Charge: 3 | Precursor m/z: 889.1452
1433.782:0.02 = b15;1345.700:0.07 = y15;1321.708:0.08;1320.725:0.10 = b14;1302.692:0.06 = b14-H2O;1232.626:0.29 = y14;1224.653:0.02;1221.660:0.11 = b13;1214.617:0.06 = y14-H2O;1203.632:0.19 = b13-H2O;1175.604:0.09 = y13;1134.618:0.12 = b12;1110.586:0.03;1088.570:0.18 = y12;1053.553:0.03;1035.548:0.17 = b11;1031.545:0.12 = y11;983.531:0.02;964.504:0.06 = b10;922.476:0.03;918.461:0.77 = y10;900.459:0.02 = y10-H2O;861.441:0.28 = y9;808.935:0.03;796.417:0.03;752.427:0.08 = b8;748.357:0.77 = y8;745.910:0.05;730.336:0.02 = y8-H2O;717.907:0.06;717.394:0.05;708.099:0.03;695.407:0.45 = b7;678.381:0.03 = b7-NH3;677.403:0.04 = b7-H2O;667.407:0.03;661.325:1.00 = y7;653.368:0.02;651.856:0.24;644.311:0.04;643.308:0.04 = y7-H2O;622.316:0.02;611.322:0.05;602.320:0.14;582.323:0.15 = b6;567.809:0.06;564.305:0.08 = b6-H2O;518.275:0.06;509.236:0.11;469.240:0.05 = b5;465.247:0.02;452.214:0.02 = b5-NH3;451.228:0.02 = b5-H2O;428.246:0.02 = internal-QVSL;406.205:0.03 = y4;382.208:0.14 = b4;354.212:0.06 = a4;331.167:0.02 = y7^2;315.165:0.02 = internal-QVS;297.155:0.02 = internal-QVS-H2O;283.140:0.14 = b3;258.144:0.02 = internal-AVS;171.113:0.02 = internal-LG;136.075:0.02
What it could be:
1. PGQVSLLGPDAVSVLGSGLGLSPGTSSGR, probability 99%
Mods: none; Monoisotopic mass: 2664.4083 Da; Explained intensity: 83%; Source protein: Zinc finger protein 358 (ZNF358, Q9NW07); Taxon: Homo sapiens; Neutral mass: 2664.414 Da; Order not shown by the fragments: P1-Q3, P9-D10, P23-T25, S26-R29

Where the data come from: The sample was prepared from Homo sapiens. Digestion enzyme: trypsin. Fragmentation type: HCD.